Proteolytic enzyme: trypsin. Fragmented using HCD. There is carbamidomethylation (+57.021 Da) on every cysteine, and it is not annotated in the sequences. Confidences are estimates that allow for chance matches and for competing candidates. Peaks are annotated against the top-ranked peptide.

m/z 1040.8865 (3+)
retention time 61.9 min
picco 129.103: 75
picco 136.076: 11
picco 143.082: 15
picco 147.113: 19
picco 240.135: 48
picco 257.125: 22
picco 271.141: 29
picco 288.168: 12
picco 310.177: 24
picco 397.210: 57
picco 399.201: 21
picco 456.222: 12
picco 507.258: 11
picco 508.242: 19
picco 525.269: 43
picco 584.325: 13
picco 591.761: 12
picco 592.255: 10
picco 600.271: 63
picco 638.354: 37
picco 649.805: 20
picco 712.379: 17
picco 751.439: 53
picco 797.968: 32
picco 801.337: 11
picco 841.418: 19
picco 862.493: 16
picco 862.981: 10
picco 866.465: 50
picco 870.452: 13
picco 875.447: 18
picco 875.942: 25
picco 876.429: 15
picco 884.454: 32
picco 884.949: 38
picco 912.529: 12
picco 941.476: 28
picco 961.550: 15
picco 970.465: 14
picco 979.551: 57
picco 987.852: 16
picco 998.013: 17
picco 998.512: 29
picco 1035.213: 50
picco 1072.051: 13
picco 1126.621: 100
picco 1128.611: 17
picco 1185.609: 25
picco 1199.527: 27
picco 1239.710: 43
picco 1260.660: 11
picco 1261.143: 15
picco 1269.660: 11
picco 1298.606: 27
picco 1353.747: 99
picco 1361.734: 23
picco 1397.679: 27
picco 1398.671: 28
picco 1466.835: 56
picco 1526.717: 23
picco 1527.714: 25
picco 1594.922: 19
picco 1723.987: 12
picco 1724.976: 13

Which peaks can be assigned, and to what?
147.113 y1 +K; 310.177 y2 +Y; 397.210 y3 +S; 525.269 y4 +Q; 638.354 y5 +L; 751.439 y6 +L; 866.465 y7 +D; 979.551 y8 +L; 1126.621 y9 +F; 1239.710 y10 +L; 1353.747 y11 +N; 1466.835 y12 +L; 1594.922 y13 +K; 797.968 y13^2+; 1723.987 y14 +E; 862.493 y14^2+; 961.550 y16^2+ +VV; 1361.734 y23^2+; 143.082 b2 +AA; 271.141 b3 +Q; 399.201 b4 +Q; 456.222 b5 +G; 712.379 b7 +KQ; 841.418 b8 +E; 970.465 b9 +E; 1199.527 b11 +ND; 600.271 b11^2+; 1298.606 b12 +V; 649.805 b12^2+; 1397.679 b13 +V; 1526.717 b14 +E; 884.454 b16^2+ +KL; 941.476 b17^2+ +N; 998.013 b18^2+ +L; 1185.609 b21^2+ +FLD; 129.103 y1-H2O; 507.258 y4-H2O; 508.242 y4-NH3; 1260.660 y21-NH3^2+; 591.761 b11-NH3^2+; 875.447 b16-H2O^2+; 875.942 b16-NH3^2+; 1035.213 precursor-NH3^3+; 257.125 QQ internal; 136.076 immonium Y; 884.949 b16^2+ isotope; 998.512 b18^2+ isotope; 1398.671 b13 isotope; 1527.714 b14 isotope; 1724.976 y14 isotope

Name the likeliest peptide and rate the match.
{"AAQQGKQEENDVVEKLNLFLDLLQSYK": "99%"}